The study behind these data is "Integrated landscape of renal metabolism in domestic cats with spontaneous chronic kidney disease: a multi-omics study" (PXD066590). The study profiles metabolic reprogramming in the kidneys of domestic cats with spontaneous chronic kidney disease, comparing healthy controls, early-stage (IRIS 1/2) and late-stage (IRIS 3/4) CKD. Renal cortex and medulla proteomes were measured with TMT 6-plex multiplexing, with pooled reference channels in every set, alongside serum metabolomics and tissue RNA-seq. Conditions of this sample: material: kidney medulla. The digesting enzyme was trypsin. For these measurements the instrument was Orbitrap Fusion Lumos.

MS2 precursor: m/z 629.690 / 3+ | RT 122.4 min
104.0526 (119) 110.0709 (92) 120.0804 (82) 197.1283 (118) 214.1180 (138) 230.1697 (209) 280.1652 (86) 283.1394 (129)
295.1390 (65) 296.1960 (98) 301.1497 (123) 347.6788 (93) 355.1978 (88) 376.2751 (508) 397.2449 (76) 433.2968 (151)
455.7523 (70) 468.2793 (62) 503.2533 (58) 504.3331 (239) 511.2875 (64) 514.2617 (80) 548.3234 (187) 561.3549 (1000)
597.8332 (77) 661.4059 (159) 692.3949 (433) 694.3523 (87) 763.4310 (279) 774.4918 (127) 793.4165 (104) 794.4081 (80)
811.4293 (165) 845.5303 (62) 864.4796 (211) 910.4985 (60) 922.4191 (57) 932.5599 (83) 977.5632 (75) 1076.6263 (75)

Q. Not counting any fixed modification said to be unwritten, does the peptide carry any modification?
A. Yes. Mods: a TMT 6/10/11-plex tag on K16.

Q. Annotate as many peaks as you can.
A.
104.0526 Imm-M
214.1180 b2
230.1697 cleaved tag
283.1394 b3-H2O
301.1497 b3
376.2751 y1
397.2449 internal PTVV
504.3331 y2
514.2617 b5
561.3549 y3
692.3949 y4
694.3523 b7-H2O
763.4310 y5
793.4165 b8-H2O
794.4081 b8-NH3
811.4293 b8
864.4796 y6
910.4985 b9
977.5632 y7
1076.6263 y8

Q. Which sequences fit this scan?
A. VNSVNPTVVLTAMGQK(+229.16) - near certain

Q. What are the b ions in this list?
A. b2, b3, b5, b8 and b9.

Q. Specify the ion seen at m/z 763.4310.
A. The annotation at m/z 763.4310 is y5, which stands for the last 5 residues (AMGQK), charge 1+.

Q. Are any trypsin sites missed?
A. Missed cleavages: none.